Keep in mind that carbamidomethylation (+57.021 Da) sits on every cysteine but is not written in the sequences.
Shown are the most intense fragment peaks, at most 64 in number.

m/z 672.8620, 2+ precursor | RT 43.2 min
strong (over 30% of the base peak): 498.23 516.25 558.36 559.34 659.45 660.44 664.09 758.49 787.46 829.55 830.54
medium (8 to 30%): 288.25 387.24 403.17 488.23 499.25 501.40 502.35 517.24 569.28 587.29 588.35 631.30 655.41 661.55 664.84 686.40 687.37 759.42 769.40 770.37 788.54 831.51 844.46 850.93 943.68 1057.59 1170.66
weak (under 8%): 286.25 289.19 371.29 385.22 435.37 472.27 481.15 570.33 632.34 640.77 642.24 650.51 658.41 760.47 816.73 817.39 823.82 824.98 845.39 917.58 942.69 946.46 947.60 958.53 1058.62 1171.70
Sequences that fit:
- GEDTIAVTGNVLR (99%)
PTMs: none; Share of listed intensity explained: 83%; Cleavages seen: 9 of 12; Protein: Isocitrate dehydrogenase [NADP] (H641_08677, U1EUH2); Residues: 531-543; Order taken from the database: G1-T4
Fragment annotation: 288.25 is y2, 387.24 is y3, 501.40 is y4, 558.36 is y5, 659.45 is y6, 758.49 is y7, 829.55 is y8, 942.69 is y9, 403.17 is b4, 516.25 is b5, 587.29 is b6, 686.40 is b7, 787.46 is b8, 844.46 is b9, 958.53 is b10, 1057.59 is b11, 1170.66 is b12, 385.22 is b4-H2O, 498.23 is b5-H2O, 569.28 is b6-H2O, 769.40 is b8-H2O, 488.23 is a5, 658.41 is a7, 664.09 is precursor-H2O^2, 499.25 is b5-H2O+i, 517.24 is b5+i, 559.34 is y5+i, 570.33 is b6-H2O+i, 588.35 is b6+i, 660.44 is y6+i, 687.37 is b7+i, 759.42 is y7+i, 770.37 is b8-H2O+i, 788.54 is b8+i, 830.54 is y8+i, 845.39 is b9+i, 1058.62 is b11+i, 1171.70 is b12+i

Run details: Species of origin: Cutibacterium granulosum DSM 20700. Peptides were generated by digestion with trypsin. Acquisition: CID on Orbitrap Fusion Lumos. Fragment masses are of low resolution, good to about 0.5 m/z.